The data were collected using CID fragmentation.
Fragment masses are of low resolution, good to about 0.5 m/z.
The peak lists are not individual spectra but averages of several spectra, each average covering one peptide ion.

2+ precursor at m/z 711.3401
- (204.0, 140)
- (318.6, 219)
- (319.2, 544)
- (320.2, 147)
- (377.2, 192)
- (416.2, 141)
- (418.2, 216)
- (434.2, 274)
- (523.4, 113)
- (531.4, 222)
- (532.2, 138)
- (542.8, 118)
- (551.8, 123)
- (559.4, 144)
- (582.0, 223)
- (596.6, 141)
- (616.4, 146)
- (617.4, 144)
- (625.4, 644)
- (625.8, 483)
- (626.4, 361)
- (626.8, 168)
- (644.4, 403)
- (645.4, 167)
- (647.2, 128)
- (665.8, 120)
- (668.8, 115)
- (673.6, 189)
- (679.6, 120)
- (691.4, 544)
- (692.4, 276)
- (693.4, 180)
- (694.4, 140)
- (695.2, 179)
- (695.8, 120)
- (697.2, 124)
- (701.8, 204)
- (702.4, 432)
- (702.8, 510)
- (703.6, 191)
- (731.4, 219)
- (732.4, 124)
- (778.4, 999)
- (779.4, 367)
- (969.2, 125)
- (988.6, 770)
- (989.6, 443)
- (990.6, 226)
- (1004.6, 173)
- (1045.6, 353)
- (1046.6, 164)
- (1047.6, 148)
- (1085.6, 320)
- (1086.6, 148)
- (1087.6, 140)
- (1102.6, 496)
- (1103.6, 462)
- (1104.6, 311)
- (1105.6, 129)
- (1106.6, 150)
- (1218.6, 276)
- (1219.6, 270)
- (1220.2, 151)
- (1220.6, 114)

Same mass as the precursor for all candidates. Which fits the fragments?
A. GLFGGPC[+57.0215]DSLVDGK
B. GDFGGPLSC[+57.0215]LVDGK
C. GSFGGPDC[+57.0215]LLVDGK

GDFGGPLSC[+57.0215]LVDGK, listed as B. How many b and y ions match? 12 for A, 20 for B and 9 for C.

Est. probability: 99%
Peak labels:
mz,ion
319.2,y3
418.2,y4
531.4,y5
691.4,y6
778.4,y7
988.6,y9
1045.6,y10
523.4,y10²⁺
1102.6,y11
551.8,y11²⁺
625.4,y12²⁺
320.2,b3
377.2,b4
434.2,b5
644.4,b7
731.4,b8
1004.6,b10
1218.6,b12
416.2,b5-H2O
616.4,a7 or y12-H2O²⁺
1085.6,b11-H2O or y11-NH3
702.8,p-H2O²⁺
645.4,b7 M+1
692.4,y6 M+1
732.4,b8 M+1
779.4,y7 M+1
989.6,y9 M+1
1046.6,y10 M+1